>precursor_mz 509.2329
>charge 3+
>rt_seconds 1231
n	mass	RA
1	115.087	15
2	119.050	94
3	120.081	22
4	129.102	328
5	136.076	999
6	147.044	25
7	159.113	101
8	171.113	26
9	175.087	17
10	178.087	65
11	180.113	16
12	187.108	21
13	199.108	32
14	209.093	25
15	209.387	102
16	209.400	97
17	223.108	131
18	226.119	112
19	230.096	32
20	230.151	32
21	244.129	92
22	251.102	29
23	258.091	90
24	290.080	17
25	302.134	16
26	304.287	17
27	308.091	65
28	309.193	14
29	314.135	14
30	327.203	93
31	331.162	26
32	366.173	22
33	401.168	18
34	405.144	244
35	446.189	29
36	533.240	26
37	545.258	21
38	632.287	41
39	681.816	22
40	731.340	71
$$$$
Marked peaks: imm. Y = 136.08, SV-CO internal = 159.11, PT-CO internal = 171.11, SV internal = 187.11, PT internal = 199.11, a2 = 223.11, PC[Carbamidomethyl]-CO internal = 230.10, TK internal = 230.15, DK internal = 244.13, b2 = 251.10, PC[Carbamidomethyl] internal = 258.09, y2-H2O = 290.08, SVD internal = 302.13, y2 = 308.09, PTK-H2O internal = 309.19, DPT internal = 314.14, PTK internal = 327.20, DKS internal = 331.16, y6++ = 366.17, SDPT internal = 401.17, y3 = 405.14, DKSD internal = 446.19, y4 = 533.24, y12++ = 681.82, y6 = 731.34
First choice: YSVDKSDPTKPC[Carbamidomethyl]E
Probability correct: 99%
Could also be: -
Calculated monoisotopic mass: 1524.6766 Da
Error: +0.2 ppm
Share of listed intensity explained: 69%
Cleavages seen: 6 of 12
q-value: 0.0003

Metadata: The sample analysed here came from Macrostomum lignano. Peptides were generated by digestion with trypsin. The instrument in this experiment was Q Exactive; ions were fragmented by HCD.